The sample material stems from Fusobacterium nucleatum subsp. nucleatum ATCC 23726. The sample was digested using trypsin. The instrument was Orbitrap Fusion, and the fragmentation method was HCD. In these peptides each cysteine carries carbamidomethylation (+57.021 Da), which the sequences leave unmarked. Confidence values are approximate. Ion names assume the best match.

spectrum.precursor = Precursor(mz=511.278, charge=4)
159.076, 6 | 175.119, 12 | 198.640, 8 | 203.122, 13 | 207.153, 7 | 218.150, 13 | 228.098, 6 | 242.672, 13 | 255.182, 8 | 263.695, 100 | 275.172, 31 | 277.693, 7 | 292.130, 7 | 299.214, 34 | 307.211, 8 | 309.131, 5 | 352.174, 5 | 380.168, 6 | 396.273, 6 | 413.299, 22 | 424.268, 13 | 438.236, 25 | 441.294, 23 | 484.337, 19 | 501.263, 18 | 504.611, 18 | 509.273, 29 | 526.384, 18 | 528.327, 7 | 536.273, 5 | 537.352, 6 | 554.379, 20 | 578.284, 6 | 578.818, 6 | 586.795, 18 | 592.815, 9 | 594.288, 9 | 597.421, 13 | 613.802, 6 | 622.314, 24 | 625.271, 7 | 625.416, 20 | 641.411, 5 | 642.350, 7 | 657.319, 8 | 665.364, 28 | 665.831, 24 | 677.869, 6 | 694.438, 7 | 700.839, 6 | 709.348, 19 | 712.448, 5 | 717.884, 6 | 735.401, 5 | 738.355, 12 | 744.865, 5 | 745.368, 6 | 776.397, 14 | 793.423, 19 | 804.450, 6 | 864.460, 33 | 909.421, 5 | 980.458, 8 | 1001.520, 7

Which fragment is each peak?
218.15 = y2, 275.17 = y3, 438.24 = y4, 509.27 = y5, 665.36 = y7, 793.42 = y8, 864.46 = y9, 1001.52 = y10, 501.26 = y10²⁺, 586.80 = y12²⁺, 622.31 = y13²⁺, 665.83 = y14²⁺, 709.35 = y15²⁺, 744.87 = y16²⁺, 441.29 = b4, 554.38 = b5, 277.69 = b5²⁺, 625.42 = b6, 712.45 = b7, 717.88 = b15²⁺, 776.40 = y8-NH3, 578.28 = y12-NH3²⁺, 613.80 = y13-NH3²⁺, 657.32 = y14-NH3²⁺, 700.84 = y15-NH3²⁺, 424.27 = b4-NH3, 537.35 = b5-NH3, 694.44 = b7-H2O, 413.30 = a4, 526.38 = a5, 597.42 = a6, 159.08 = int(AS), 292.13 = int(AYG), 309.13 = int(GNH), 380.17 = int(AGNH), 745.37 = y16²⁺ isotope

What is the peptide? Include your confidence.
1) KRGVIASSAGNHAQGVAYGAK - 0.99